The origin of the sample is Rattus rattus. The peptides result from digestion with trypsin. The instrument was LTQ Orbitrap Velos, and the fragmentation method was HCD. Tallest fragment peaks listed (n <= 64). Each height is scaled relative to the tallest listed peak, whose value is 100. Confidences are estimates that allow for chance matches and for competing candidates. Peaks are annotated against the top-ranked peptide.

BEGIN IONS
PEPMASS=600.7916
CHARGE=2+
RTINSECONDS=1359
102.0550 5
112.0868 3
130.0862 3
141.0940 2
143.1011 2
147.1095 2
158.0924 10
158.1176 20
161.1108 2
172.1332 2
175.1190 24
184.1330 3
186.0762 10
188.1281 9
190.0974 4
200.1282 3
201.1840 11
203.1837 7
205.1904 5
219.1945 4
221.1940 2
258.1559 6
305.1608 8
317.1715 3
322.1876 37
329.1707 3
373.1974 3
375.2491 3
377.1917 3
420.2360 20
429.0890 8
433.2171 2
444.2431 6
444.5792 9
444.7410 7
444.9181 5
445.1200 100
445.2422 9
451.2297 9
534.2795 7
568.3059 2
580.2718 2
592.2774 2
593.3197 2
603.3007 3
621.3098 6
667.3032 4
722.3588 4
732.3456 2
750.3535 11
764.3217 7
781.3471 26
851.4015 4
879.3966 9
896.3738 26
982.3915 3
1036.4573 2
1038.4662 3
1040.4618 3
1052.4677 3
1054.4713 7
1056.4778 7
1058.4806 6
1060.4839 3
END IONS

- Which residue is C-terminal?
  Arginine (R).

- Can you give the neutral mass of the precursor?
  1199.569 Da, which is the difference m/z − 1.00728 multiplied by 2.

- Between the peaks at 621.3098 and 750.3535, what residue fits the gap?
  The two peaks differ by 129.0437; this matches glutamate (E), residue mass 129.0426.

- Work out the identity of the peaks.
  175.12: y1
322.19: y2
451.23: y3
580.27: y4
667.30: y5
781.35: y6
420.24: b1
534.28: b2
621.31: b3
750.35: b4
879.40: b5
158.09: y1-NH3
305.16: y2-NH3
433.22: y3-H2O
764.32: y6-NH3
603.30: b3-H2O
732.35: b4-H2O
593.32: a3
722.36: a4
851.40: a5
592.28: prec-NH3++
102.06: imm(E)
112.09: imm(R-NH3)

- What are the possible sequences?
  - [+304.2054]-DNSEEFR (prob. 99%)